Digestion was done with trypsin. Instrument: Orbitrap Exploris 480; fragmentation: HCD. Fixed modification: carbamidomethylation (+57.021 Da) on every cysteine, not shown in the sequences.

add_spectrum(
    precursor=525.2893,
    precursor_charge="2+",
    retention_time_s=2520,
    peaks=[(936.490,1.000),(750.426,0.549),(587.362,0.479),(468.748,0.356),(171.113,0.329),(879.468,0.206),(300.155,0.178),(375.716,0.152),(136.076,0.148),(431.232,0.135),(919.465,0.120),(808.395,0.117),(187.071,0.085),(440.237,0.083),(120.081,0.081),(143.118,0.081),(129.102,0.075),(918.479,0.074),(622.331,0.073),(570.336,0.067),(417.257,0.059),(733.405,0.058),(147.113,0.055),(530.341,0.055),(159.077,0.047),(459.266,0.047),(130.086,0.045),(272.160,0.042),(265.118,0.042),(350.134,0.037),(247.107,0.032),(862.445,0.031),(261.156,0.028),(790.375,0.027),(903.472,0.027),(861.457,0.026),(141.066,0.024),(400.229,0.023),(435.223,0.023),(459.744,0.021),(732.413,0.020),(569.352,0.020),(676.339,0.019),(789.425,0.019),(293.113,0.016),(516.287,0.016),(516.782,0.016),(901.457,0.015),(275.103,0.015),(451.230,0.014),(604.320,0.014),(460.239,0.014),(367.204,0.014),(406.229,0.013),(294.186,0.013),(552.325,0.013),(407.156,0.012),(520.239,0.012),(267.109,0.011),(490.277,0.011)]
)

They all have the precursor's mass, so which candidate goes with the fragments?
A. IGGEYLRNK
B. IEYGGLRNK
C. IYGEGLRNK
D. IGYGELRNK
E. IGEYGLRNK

E - IGEYGLRNK. In terms of matched b and y ions, the counts are 12 for A, 11 for B, 11 for C, 12 for D and 17 for E.

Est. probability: 99%
Identified fragments: 129.10 -> y1-H2O; 130.09 -> y1-NH3; 136.08 -> immonium Y; 143.12 -> a2; 147.11 -> y1; 159.08 -> internal-GE-CO; 171.11 -> b2; 187.07 -> internal-GE; 261.16 -> y2; 265.12 -> internal-EY-CO; 272.16 -> a3; 275.10 -> internal-EY-H2O; 293.11 -> internal-EY; 294.19 -> y5++; 300.16 -> b3; 350.13 -> internal-GEY; 367.20 -> y6-NH3++; 375.72 -> y6++; 400.23 -> y3-NH3; 407.16 -> internal-GEYG; 417.26 -> y3; 431.23 -> y7-H2O++; 440.24 -> y7++; 459.74 -> y8-H2O++; 460.24 -> y8-NH3++; 468.75 -> y8++; 490.28 -> internal-YGLR; 516.29 -> parent-H2O++; 516.78 -> parent-NH3++; 520.24 -> b5; 530.34 -> y4; 570.34 -> y5-NH3; 587.36 -> y5; 733.41 -> y6-NH3; 750.43 -> y6; 789.43 -> b7; 861.46 -> y7-H2O; 862.45 -> y7-NH3; 879.47 -> y7; 903.47 -> b8; 918.48 -> y8-H2O; 919.47 -> y8-NH3; 936.49 -> y8